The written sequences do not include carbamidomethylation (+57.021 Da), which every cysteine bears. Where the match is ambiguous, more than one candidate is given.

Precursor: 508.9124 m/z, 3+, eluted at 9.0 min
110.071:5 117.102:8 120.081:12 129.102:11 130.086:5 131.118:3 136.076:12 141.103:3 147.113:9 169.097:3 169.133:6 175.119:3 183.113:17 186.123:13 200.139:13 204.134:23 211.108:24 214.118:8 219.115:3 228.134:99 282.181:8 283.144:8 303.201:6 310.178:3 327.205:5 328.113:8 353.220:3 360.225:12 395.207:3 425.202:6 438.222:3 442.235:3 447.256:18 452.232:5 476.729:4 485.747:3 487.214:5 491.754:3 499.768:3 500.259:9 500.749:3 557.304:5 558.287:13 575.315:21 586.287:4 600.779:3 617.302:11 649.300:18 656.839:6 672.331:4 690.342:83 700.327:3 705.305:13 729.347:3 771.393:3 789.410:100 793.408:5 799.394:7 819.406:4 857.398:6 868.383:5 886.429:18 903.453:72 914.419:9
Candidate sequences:
* VQPDDIGAHM[+15.9949]NVGR | probable
PTMs: oxidation on M10
Molecular formula: C62H101N21O22S
Intensity explained: 24%
Bonds covered: 6 of 13
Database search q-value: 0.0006
Residues the ladder does not order: V1-Q2, G7-A8, H9-G13
What each peak is:
110.071,immonium H
175.119,y1
200.139,a2
211.108,b2-NH3
228.134,b2
328.113,int. PDD
485.747,y9++
600.779,y11++
617.302,y12-CH4SO++
649.300,y12++
729.347,y6
793.408,y8-CH4SO
857.398,y8
Looks chimeric with: INVDQSGVGK (2+), giving y1 147.113, y2 204.134, y3 303.201, b3 327.205, y4 360.225, y5 447.256, y6 575.315, y7 690.342, y8 789.410, y9 903.453

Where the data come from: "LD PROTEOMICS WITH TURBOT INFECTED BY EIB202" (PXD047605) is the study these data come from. Source species: Scophthalmus maximus. Digestion enzyme: trypsin. Spectra from Q Exactive HF, fragmentation method HCD.